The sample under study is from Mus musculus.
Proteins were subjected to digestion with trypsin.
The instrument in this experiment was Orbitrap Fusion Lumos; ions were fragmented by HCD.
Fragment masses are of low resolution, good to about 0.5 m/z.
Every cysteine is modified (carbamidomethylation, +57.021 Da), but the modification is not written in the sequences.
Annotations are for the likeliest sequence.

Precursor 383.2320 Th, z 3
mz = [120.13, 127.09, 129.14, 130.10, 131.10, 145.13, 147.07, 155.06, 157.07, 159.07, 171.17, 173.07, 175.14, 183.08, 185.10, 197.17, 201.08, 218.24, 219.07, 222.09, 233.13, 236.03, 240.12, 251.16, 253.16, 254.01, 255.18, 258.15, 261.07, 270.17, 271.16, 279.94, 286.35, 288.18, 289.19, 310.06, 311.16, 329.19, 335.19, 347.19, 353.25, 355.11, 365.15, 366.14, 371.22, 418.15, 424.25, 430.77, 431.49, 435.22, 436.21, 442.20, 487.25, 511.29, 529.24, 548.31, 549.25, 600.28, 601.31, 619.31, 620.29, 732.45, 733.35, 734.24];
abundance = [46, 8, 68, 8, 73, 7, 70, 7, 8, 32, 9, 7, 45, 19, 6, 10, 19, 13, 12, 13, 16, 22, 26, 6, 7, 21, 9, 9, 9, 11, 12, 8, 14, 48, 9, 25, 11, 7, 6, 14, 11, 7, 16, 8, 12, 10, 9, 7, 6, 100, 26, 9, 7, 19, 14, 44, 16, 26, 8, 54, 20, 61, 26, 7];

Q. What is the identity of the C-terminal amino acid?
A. Arginine (R).

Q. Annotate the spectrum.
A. 175.14 [y1 +R] | 288.18 [y2 +L] | 435.22 [y3 +F] | 218.24 [y3++] | 548.31 [y4 +L] | 619.31 [y5 +A] | 732.45 [y6 +L] | 159.07 [b2 +SA] | 529.24 [b5 +EKL] | 600.28 [b6 +A] | 487.25 [b9++ +LFL] | 157.07 [y1-H2O] | 271.16 [y2-NH3] | 511.29 [b5-H2O] | 131.10 [a2] | 270.17 [y2-H2O or b3-H2O] | 120.13 [Imm-F] | 436.21 [y3 M+1] | 549.25 [y4 M+1] | 601.31 [b6 M+1] | 620.29 [y5 M+1] | 733.35 [y6 M+1]

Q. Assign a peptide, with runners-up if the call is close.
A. SAEKLALFLR
Estimated confidence: near certain, 99%

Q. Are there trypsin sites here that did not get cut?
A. 1 (after K4).

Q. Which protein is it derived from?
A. Zinc finger CCHC domain-containing protein 3 (Zcchc3, Q8BPK2), residues 215 to 224.

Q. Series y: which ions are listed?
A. y1, y2, y3, y4, y5 and y6.